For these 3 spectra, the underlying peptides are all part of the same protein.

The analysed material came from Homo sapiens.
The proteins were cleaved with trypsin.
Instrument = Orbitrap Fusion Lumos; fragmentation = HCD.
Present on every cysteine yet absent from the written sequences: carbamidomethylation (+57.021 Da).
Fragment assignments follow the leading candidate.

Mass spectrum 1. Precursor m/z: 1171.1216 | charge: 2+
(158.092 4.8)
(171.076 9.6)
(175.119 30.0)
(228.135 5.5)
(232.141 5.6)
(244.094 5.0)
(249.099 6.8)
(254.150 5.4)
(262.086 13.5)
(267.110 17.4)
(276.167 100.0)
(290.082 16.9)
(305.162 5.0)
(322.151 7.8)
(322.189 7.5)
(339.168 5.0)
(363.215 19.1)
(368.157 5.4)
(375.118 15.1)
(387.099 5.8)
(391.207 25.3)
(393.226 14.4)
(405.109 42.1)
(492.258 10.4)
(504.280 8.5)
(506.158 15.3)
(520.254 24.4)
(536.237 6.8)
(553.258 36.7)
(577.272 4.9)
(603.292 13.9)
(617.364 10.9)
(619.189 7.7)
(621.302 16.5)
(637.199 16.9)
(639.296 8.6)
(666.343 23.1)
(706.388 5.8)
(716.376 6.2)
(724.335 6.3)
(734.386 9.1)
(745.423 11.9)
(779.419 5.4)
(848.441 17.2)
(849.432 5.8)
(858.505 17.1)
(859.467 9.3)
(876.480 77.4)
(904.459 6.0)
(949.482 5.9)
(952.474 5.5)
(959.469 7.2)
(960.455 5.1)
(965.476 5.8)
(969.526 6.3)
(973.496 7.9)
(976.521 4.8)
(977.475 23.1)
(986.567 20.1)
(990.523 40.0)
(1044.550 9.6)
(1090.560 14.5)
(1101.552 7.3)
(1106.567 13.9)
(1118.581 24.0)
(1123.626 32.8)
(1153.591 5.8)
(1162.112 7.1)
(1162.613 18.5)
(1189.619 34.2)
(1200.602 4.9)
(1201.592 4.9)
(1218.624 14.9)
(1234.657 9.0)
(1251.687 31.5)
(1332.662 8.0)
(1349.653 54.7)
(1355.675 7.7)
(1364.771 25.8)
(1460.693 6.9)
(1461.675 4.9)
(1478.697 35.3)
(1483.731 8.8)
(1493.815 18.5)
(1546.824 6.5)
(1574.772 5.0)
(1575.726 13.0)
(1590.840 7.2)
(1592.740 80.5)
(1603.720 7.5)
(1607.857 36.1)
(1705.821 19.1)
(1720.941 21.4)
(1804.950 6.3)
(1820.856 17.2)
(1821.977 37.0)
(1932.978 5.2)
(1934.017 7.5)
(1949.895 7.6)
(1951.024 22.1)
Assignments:
mz,ion
276.17,y2
1821.98,y15
1607.86,y13
1123.63,y9
1251.69,y10
175.12,y1
1364.77,y11
391.21,b4
520.25,b5
977.48,b9
1720.94,y14
986.57,y8
363.22,a4
1162.61,precursor-NH3^2
1493.82,y12
267.11,int HE
858.51,y7
621.30,b6
1218.62,b11
1090.56,b10
603.29,b6-H2O
745.42,y6
617.36,y5
492.26,a5
1044.55,y17^2
734.39,b7
1234.66,y10-NH3
1483.73,b13
504.28,y4
1355.68,b12
1934.02,b17-NH3
959.47,b9-H2O
1590.84,y13-NH3
1162.11,precursor-H2O^2
249.10,int HE-H2O
1804.95,y15-NH3
716.38,b7-H2O
949.48,a9
706.39,a7
228.14,int LN
368.16,int HET
254.15,b3
960.46,b9-NH3
244.09,int NE
1200.60,b11-H2O
1201.59,b11-NH3
158.09,y1-NH3
Best candidate: PGVHETLNEIQHQLQLLDTR
Confidence: high, 99%

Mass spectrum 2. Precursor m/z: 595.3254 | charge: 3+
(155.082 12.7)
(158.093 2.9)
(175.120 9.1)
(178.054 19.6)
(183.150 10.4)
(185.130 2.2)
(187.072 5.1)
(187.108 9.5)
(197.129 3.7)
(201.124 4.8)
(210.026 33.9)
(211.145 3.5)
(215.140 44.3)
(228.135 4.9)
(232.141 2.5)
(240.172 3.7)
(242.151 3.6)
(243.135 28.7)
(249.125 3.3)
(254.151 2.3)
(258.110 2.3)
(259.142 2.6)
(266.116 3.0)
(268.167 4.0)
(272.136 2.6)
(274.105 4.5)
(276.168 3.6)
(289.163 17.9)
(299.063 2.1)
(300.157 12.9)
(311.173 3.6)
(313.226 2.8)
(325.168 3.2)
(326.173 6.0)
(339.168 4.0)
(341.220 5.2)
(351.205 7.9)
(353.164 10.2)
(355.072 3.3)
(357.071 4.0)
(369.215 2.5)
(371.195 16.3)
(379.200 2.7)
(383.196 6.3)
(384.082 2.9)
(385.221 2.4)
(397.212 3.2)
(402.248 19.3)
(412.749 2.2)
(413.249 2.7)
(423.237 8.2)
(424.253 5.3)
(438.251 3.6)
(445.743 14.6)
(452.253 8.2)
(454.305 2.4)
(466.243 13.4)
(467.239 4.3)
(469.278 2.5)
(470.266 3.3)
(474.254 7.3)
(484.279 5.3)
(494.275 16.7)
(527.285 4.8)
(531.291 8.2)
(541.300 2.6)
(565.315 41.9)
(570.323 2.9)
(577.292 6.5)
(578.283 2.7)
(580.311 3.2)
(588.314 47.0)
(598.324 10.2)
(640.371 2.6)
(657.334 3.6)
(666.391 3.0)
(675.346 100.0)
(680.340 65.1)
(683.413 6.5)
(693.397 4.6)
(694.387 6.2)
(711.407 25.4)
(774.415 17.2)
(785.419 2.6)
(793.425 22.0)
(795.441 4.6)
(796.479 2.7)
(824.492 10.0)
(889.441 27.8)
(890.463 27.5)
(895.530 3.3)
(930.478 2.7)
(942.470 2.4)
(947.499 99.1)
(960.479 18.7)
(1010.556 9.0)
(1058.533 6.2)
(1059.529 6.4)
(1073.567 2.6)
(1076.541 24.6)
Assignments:
mz,ion
675.35,y7
588.31,y6
215.14,a2
243.14,b2
889.44,y9
711.41,b7
402.25,y4
960.48,y10
289.16,y3
774.42,y8
371.20,b3
300.16,int LAN(+0.98)
598.32,b6
824.49,b8
187.11,int VS
175.12,y1
1010.56,b10
531.29,y5
683.41,a7
694.39,b7-NH3
484.28,b4
341.22,int LGGL
187.07,int AN(+0.98)
228.14,int LGG
693.40,b7-H2O
274.11,int SGE
657.33,y7-H2O
242.15,int QL
895.53,b9
580.31,b6-H2O
158.09,y1-NH3
379.20,y8-NH3^2
1073.57,y11
541.30,b5
272.14,y3-NH3
232.14,y2
942.47,y10-H2O
385.22,y4-NH3
258.11,int EQ
185.13,int LA
Best candidate: LEQLGGLLAN(+0.98)VSGELGGR
Confidence: high, 99%

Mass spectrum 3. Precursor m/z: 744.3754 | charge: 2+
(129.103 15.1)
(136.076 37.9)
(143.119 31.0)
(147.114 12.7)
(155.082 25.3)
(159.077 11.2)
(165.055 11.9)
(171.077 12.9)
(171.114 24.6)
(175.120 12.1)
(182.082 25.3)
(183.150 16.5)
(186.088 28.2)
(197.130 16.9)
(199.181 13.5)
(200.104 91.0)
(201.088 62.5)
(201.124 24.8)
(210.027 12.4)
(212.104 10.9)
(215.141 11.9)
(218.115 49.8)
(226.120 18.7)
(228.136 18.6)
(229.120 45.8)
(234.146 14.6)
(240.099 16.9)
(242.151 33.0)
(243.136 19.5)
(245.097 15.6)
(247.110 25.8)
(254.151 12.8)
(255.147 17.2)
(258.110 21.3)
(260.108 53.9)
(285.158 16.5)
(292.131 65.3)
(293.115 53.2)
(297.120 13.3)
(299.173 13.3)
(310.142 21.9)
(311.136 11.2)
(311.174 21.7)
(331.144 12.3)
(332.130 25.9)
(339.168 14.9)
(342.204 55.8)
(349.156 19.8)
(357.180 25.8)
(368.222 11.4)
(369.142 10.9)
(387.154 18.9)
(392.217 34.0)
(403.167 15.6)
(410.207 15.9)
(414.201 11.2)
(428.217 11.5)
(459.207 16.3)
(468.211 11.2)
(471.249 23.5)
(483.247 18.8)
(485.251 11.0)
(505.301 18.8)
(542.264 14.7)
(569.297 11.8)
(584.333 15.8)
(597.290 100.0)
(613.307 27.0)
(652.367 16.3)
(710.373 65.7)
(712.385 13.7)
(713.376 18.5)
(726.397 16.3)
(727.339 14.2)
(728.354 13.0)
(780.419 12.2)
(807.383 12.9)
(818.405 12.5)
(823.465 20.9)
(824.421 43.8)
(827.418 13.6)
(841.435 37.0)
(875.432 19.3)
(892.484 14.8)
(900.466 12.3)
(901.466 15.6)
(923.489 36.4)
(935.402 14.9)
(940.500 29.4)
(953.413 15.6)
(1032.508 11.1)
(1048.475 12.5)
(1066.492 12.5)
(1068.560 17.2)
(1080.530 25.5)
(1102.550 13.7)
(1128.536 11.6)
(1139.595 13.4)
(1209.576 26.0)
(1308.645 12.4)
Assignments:
mz,ion
200.10,y2-H2O
201.09,y2-NH3
342.20,b3
260.11,int GAM
218.12,y2
229.12,b2
841.44,b7
940.50,b8
332.13,y3-NH3
357.18,int EQV
201.12,a2
471.25,int DLLE
349.16,y3
387.15,int EEQ
228.14,int VAG
713.38,b6
1068.56,b10
584.33,b5
403.17,y4-NH3
339.17,int EQV-H2O
1139.60,b11
299.17,int QVA
331.14,y3-H2O
1128.54,y11-H2O
428.22,int EQVA
369.14,int EEQ-H2O
Best candidate: LDLLEEQVAGAMQA
Confidence: high, 98%

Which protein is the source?
EMILIN-1 (EMILIN1, Q9Y6C2).

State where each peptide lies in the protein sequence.
PGVHETLNEIQHQLQLLDTR (231-250), LEQLGGLLANVSGELGGR (446-463), LDLLEEQVAGAMQA (464-477).

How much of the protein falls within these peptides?
They cover 52 of 1016 residues (5%).